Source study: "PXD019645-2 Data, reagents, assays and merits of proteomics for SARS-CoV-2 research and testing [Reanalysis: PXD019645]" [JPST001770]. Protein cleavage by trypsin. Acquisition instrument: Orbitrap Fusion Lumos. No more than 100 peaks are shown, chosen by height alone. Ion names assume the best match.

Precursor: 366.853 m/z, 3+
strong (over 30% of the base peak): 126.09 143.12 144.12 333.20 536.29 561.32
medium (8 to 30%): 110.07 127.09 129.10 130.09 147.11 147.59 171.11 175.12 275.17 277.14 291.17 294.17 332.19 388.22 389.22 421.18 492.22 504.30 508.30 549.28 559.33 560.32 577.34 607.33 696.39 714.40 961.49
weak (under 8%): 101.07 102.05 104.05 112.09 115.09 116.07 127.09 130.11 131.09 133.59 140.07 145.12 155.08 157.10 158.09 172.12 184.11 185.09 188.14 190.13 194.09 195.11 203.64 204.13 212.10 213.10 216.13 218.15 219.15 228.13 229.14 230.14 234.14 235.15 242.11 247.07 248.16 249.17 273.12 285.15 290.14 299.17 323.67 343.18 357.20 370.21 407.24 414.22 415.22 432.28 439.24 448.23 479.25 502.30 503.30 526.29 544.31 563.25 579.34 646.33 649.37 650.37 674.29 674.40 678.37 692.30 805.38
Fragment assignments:
  175.12 y1+ +R
  290.14 y2+ +D
  421.18 y3+ +M
  492.22 y4+ +A
  692.30 y6+ +EA
  805.38 y7+ +I
  961.49 y8+ +R
  294.17 b2+ +HR
  147.59 b2++
  204.13 b3++ +I
  536.29 b4+ +E
  607.33 b5+ +A
  678.37 b6+ +A
  158.09 y1-NH3+
  273.12 y2-NH3+
  674.29 y6-H2O+
  277.14 b2-NH3+
  508.30 a4+
  579.34 a5+
  650.37 a6+
  102.05 Imm-E
  104.05 Imm-M
  110.07 Imm-H
  112.09 Imm-R-NH3
Proposed sequence: HRIEAAMDR, 0.99
Calculated mass: 1097.5400 Da
Explained intensity: 23%
Bond coverage: 8 of 8
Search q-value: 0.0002
Observed mass: 1097.537 Da
Order not shown by the fragments: none